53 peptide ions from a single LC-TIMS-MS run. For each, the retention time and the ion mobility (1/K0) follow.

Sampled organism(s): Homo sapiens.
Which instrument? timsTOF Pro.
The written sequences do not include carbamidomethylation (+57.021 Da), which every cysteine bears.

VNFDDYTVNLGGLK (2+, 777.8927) RT 73.4 min; 1/K0 = 1.025
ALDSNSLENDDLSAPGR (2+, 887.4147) RT 48.0 min; 1/K0 = 1.085
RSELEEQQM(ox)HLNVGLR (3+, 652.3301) RT 38.5 min; 1/K0 = 0.907
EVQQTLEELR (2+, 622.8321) RT 45.4 min; 1/K0 = 0.951
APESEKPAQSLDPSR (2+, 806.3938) RT 25.3 min; 1/K0 = 1.015
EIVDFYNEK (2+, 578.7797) RT 49.1 min; 1/K0 = 0.913
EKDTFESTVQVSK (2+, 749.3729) RT 32.1 min; 1/K0 = 1.004
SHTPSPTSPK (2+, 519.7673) RT 4.6 min; 1/K0 = 0.870
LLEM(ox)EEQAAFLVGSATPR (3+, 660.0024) RT 71.3 min; 1/K0 = 0.966
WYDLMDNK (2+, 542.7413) RT 53.7 min; 1/K0 = 0.881
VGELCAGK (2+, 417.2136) RT 18.5 min; 1/K0 = 0.768
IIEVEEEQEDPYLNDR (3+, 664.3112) RT 56.1 min; 1/K0 = 0.909
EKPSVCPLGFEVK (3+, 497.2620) RT 50.1 min; 1/K0 = 0.834
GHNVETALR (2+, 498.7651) RT 16.3 min; 1/K0 = 0.849
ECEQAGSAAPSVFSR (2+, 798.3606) RT 39.9 min; 1/K0 = 1.026
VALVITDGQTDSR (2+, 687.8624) RT 45.2 min; 1/K0 = 0.987
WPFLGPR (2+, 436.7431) RT 62.4 min; 1/K0 = 0.803
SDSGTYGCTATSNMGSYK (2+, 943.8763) RT 34.8 min; 1/K0 = 1.127
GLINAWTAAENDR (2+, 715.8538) RT 58.5 min; 1/K0 = 0.998
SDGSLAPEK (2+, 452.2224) RT 15.5 min; 1/K0 = 0.801
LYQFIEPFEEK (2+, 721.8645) RT 72.6 min; 1/K0 = 0.993
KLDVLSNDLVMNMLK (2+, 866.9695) RT 84.5 min; 1/K0 = 1.111
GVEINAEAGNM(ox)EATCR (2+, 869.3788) RT 33.6 min; 1/K0 = 1.066
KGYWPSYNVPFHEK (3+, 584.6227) RT 50.9 min; 1/K0 = 0.864
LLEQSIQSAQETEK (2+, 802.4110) RT 39.4 min; 1/K0 = 1.040
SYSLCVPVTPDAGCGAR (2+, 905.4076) RT 57.7 min; 1/K0 = 1.077
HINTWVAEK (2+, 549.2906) RT 26.8 min; 1/K0 = 0.880
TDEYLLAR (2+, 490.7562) RT 40.2 min; 1/K0 = 0.851
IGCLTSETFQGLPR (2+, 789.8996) RT 62.4 min; 1/K0 = 1.063
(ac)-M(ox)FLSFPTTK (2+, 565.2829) RT 75.4 min; 1/K0 = 0.893
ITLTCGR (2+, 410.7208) RT 25.8 min; 1/K0 = 0.779
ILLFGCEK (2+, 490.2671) RT 55.8 min; 1/K0 = 0.839
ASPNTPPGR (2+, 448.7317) RT 8.6 min; 1/K0 = 0.774
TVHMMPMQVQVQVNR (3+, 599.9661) RT 52.3 min; 1/K0 = 0.834
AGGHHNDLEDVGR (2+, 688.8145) RT 16.1 min; 1/K0 = 0.954
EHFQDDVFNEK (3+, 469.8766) RT 38.2 min; 1/K0 = 0.759
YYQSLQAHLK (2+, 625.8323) RT 32.2 min; 1/K0 = 0.986
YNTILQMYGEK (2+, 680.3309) RT 57.9 min; 1/K0 = 0.952
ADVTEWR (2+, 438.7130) RT 34.3 min; 1/K0 = 0.786
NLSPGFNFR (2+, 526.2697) RT 52.2 min; 1/K0 = 0.859
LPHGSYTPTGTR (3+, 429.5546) RT 23.7 min; 1/K0 = 0.782
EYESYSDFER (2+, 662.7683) RT 40.6 min; 1/K0 = 0.969
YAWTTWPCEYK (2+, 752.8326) RT 64.6 min; 1/K0 = 1.013
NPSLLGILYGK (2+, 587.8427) RT 79.3 min; 1/K0 = 0.911
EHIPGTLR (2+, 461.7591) RT 23.6 min; 1/K0 = 0.824
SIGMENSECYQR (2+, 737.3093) RT 31.6 min; 1/K0 = 0.993
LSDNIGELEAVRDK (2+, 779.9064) RT 64.4 min; 1/K0 = 1.053
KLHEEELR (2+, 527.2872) RT 6.8 min; 1/K0 = 0.884
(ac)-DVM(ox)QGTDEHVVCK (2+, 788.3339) RT 16.5 min; 1/K0 = 1.015
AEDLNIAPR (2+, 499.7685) RT 35.8 min; 1/K0 = 0.853
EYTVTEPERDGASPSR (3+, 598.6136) RT 29.1 min; 1/K0 = 0.874
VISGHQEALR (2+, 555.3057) RT 17.9 min; 1/K0 = 0.923
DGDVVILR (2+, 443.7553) RT 45.0 min; 1/K0 = 0.814